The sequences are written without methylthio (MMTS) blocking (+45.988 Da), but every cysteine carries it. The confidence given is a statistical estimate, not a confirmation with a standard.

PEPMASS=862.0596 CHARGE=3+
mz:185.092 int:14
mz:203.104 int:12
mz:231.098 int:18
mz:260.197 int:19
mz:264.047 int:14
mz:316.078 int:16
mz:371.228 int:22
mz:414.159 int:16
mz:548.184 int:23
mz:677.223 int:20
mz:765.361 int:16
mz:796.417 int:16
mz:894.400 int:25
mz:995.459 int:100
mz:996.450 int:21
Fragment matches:
* 260.197 = y2 +LK
* 765.361 = y6
* 894.400 = y7 +E
* 995.459 = y8 +T
* 231.098 = b2 +TE
* 371.228 = y3-H2O
* 414.159 = b4-H2O
* 796.417 = b8-H2O
* 203.104 = a2
* 185.092 = internal PS
* 264.047 = internal CN
* 548.184 = internal PSCVD
* 677.223 = internal PSCVDE
First choice: TENSLVGLPSCVDEVTECNLELK
Reliability: low, 60%
Close rivals: n/a
Precursor neutral mass: 2583.157 Da

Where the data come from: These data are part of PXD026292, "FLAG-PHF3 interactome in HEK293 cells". The sample derives from Homo sapiens. Sample details: strain: HEK293T; material: cells (anti-FLAG immunoprecipitate); time: 48 h after transfection; extract: glycine eluate, trypsin digest. Proteolytic enzyme: trypsin. Fragmentation: HCD; instrument: Q Exactive.